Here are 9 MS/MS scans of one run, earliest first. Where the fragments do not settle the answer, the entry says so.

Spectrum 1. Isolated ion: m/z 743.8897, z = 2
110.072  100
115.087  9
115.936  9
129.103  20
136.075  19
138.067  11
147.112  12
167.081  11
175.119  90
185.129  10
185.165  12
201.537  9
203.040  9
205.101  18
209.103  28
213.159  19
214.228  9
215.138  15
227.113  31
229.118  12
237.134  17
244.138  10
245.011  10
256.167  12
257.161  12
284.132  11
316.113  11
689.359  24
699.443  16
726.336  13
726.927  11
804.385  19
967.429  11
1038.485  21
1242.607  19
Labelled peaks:
y1 +R	175.119
y6	689.359
y7 +N[Deamidated]	804.385
y9 +AY	1038.485
b2 +VL	213.159
a2	185.165
int(HA)	209.103
int(VH)	237.134
immonium H	110.072
immonium Y	136.075
Top candidate: VLVHAYN[Deamidated]GIQSER, 0.98
Chemical formula: C65H103N19O21

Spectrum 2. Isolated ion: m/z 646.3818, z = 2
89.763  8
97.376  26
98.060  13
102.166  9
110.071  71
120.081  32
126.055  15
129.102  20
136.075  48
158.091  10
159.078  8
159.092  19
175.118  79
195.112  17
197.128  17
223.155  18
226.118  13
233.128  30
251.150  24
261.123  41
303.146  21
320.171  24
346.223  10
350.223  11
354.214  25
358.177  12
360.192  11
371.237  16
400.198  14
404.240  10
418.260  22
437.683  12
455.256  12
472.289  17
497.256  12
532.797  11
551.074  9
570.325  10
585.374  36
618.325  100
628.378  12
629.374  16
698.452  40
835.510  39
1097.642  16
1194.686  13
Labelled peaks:
y1 +R	175.118
y3 +PV	371.237
y4 +T	472.289
y5 +L	585.374
y6 +L	698.452
y7 +H	835.510
y7++	418.260
y9 +YV	1097.642
y10 +P	1194.686
b2 +PP	195.112
b3 +Y	358.177
y1-NH3	158.091
y3-NH3	354.214
y4-NH3	455.256
int(PV)	197.128
int(HL-CO)	223.155
int(PY-CO)	233.128
int(HL)	251.150
int(PY)	261.123
int(PYV)	360.192
int(YVH)	400.198
immonium H	110.071
immonium Y	136.075
Top candidate: PPYVHLLTPVR, 0.99
Chemical formula: C62H98N16O14; Specificity: one end was not made by the enzyme

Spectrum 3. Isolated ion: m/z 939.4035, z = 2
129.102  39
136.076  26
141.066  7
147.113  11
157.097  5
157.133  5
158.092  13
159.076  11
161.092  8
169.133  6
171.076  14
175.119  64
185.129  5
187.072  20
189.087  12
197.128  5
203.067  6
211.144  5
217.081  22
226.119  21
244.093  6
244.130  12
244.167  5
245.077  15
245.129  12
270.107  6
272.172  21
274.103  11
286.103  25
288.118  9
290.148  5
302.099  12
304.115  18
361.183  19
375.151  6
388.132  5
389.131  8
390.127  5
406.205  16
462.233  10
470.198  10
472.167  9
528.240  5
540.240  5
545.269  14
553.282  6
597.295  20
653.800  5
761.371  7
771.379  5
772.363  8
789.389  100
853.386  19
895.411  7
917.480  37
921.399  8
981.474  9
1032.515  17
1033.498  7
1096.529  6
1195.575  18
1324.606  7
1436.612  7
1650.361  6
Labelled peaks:
y1 +R	175.119
y3 +GE	361.183
y4 +T	462.233
y7 +PFM[Oxidation]	853.386
y8 +K	981.474
b2 +TS	189.087
b3 +D	304.115
b4 +A	375.151
y1-NH3	158.092
y5-CH4SO	545.269
y7-CH4SO	789.389
y8-CH4SO	917.480
y9-CH4SO	1032.515
y9-NH3++	540.240
y10-CH4SO	1195.575
b2-H2O	171.076
b3-H2O	286.103
b5-H2O	472.167
a2	161.092
int(TGE-H2O)	270.107
int(SDA)	274.103
int(TGE)	288.118
int(DAD)	302.099
int(SDAD)	389.131
immonium Y	136.076
Top candidate: TSDADEYDKPFM[Oxidation]TGER, 0.99
Chemical formula: C78H116N20O32S; Specificity: one end was not made by the enzyme

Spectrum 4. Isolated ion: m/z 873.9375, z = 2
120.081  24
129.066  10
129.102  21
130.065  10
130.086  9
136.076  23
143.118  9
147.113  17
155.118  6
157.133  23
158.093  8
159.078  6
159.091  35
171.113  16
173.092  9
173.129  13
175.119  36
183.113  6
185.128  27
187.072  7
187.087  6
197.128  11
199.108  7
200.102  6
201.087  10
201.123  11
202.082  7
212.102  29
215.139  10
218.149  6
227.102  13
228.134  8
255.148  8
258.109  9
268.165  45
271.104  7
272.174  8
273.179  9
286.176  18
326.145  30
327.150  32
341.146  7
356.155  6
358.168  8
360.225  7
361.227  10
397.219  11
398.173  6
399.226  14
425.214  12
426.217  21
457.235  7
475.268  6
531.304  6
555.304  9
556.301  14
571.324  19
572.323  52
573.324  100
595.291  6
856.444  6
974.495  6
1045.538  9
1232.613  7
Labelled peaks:
y1 +R	175.119
y9	974.495
y10 +A	1045.538
b2 +VA	171.113
b3 +G	228.134
y1-NH3	158.093
a2	143.118
immonium W	159.091
Top candidate: VAGWTADATALDAAWAR as its M+1 isotope, 0.55

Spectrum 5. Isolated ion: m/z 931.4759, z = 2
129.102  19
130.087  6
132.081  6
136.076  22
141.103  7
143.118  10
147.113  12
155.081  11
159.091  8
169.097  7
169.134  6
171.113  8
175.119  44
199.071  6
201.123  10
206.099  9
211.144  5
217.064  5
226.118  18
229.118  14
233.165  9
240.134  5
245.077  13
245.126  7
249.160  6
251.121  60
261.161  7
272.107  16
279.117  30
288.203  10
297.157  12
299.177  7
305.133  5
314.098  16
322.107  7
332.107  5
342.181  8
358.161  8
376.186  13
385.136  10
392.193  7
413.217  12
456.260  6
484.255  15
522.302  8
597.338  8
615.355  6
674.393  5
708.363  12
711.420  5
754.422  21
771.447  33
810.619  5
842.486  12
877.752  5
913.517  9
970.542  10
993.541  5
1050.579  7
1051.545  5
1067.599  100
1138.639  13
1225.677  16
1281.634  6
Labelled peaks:
y1 +R	175.119
y2 +L	288.203
y6	674.393
y7 +P	771.447
y8 +A	842.486
y9 +A	913.517
y10 +G	970.542
y11 +P	1067.599
y12 +A	1138.639
y13 +S	1225.677
b2 +MF	279.117
b3 +L	392.193
y7-NH3	754.422
y11-NH3	1050.579
a2	251.121
int(AP-CO)	141.103
int(PG)	155.081
int(AP)	169.097
int(LD-CO)	201.123
int(APG)	226.118
int(LD)	229.118
int(FL-CO)	233.165
int(AAP)	240.134
int(DE)	245.077
int(PF)	245.126
int(FL)	261.161
int(APGA)	297.157
int(DES-H2O)	314.098
int(DES)	332.107
int(PPF)	342.181
int(LDE)	358.161
int(FLD)	376.186
int(APPF)	413.217
int(PPFAA)	484.255
int(PPFAAL)	597.338
Top candidate: MFLDESAPGAAPPFAALR as its M+1 isotope, 0.99
Chemical formula: C85H129N21O24S

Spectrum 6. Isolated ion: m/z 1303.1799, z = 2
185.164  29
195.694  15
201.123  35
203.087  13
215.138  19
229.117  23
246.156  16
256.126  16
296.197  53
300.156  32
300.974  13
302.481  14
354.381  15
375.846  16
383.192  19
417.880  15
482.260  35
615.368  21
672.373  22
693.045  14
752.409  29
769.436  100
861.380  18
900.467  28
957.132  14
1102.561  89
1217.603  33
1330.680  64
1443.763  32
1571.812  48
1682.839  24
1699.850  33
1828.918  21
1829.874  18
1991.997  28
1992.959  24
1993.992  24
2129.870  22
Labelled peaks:
y2 +AR	246.156
y6	615.368
y7 +G	672.373
y8 +P	769.436
y9 +M	900.467
y11 +TT	1102.561
y12 +D	1217.603
y13 +L	1330.680
y14 +I	1443.763
y16 +GA	1571.812
y17 +Q	1699.850
y18 +E	1828.918
y19 +Y	1991.997
b2 +LS	201.123
y8-NH3	752.409
y17-NH3	1682.839
b3-H2O	296.197
int(VE)	229.117
int(VEA)	300.156
Top candidate: LSLVEAYEQGAILDTTMPGAANLAR as its M+1 isotope, 0.99
Chemical formula: C113H186N30O38S

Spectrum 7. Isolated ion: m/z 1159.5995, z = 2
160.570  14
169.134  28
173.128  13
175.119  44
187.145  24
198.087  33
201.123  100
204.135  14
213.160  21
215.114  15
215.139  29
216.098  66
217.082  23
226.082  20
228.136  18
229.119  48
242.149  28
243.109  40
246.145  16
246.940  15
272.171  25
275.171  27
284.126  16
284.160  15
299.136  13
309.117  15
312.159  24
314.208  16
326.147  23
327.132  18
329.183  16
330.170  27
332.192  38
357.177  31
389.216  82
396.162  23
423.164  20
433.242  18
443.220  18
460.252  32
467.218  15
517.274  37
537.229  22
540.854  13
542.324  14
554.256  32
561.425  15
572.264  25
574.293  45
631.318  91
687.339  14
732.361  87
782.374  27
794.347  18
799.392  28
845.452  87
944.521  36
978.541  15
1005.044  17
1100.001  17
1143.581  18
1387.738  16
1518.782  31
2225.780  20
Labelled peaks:
y3 +GAK	275.171
y4 +G	332.192
y5 +G	389.216
y6 +A	460.252
y7 +G	517.274
y8 +G	574.293
y9 +G	631.318
y10 +T	732.361
y11 +L	845.452
y12 +V	944.521
b2 +DL	229.119
b3 +Q	357.177
b5 +NT	572.264
b7 +NL	799.392
y6-NH3	443.220
b5-H2O	554.256
b7-NH3	782.374
a2	201.123
a3	329.183
int(TL-CO)	187.145
int(NT-H2O)	198.087
int(LV)	213.160
int(QN-CO)	215.114
int(TL)	215.139
int(NT)	216.098
int(DT)	217.082
int(NL)	228.136
int(LQ)	242.149
int(QN)	243.109
int(TLV)	314.208
Top candidate: DLQNTNLMLDTLVLTGGGAGGGAK as its M+2 isotope, 0.98
Chemical formula: C97H166N28O35S

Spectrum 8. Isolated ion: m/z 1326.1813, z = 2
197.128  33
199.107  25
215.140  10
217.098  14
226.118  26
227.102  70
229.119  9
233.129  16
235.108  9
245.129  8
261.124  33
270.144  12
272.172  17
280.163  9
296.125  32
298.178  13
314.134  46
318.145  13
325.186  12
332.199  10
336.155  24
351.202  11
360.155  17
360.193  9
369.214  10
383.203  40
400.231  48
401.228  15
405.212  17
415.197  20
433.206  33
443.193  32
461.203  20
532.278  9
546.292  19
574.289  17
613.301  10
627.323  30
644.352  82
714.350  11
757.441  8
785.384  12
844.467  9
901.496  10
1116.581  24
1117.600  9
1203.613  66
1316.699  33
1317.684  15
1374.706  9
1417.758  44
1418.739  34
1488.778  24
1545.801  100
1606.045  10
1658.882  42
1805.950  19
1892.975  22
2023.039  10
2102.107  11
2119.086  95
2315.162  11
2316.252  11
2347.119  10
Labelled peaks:
y3 +PQR	400.231
y5 +PF	644.352
y6 +I	757.441
y7 +S	844.467
y8 +G	901.496
y11 +GGT	1116.581
y12 +S	1203.613
y13 +I	1316.699
y14 +T	1417.758
y15 +A	1488.778
y16 +G	1545.801
y17 +L	1658.882
y18 +F	1805.950
y19 +S	1892.975
y21 +PE	2119.086
b3 +TAY	336.155
b4 +P	433.206
b5 +V	532.278
y3-NH3	383.203
y5-NH3	627.323
b3-H2O	318.145
b4-H2O	415.197
a4	405.212
int(PV)	197.128
int(PE-CO)	199.107
int(TI)	215.140
int(PQ)	226.118
int(PE)	227.102
int(YP-CO)	233.129
int(AY)	235.108
int(PF)	245.129
int(YP)	261.124
int(SIP-H2O)	280.163
int(PES-H2O)	296.125
int(SIP)	298.178
int(PES)	314.134
int(YPV)	360.193
int(PESF)	461.203
int(PESFL)	574.289
Top candidate: TAYPVPESFLGATISGGTGSIPFPQR as its M+1 isotope, 0.99
Chemical formula: C121H184N30O37

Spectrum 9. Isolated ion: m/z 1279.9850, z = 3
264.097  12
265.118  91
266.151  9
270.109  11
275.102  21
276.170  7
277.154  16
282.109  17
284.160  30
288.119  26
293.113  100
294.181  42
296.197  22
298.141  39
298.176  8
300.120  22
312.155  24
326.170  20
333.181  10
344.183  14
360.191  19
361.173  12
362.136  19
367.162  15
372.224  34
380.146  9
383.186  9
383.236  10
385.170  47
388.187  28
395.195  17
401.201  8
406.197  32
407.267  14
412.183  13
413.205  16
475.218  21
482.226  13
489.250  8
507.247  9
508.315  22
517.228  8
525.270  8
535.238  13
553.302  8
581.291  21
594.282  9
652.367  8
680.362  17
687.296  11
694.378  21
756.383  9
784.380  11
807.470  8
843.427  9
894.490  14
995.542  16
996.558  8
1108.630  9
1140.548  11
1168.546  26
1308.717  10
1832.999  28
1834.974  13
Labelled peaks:
y2 +FK	294.181
y3 +L	407.267
y4 +T	508.315
y6 +GE	694.378
y7 +L	807.470
y8 +S	894.490
y9 +T	995.542
y10 +L	1108.630
y17	1832.999
b2 +EY	293.113
b3 +I	406.197
b4 +E	535.238
y2-H2O	276.170
y2-NH3	277.154
b2-H2O	275.102
b3-H2O	388.187
b4-H2O	517.228
a2	265.118
a4	507.247
int(SPV-H2O)	266.151
int(AES-H2O)	270.109
int(SPV)	284.160
int(AES)	288.119
int(PVV)	296.197
int(PAE)	298.141
int(SLP)	298.176
int(IET-H2O)	326.170
int(IET)	344.183
int(PAES)	385.170
int(AELS)	401.201
int(PNAE)	412.183
int(ESPV)	413.205
int(PAESP)	482.226
int(PNAEL)	525.270
int(PAESPV)	581.291
Top candidate: EYIETSLPAESPVVYGMHPNAELSLLTSLGETLFK as its M+2 isotope, 0.85
Chemical formula: C174H271N39O56S

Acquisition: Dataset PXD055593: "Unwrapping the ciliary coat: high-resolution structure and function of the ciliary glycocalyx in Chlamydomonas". The sample comes from Chlamydomonas reinhardtii. The sample: strain: M32; genotype: wild type; material: isolated cilia. Digestion enzyme: trypsin. Instrument and fragmentation method: Q Exactive HF, HCD.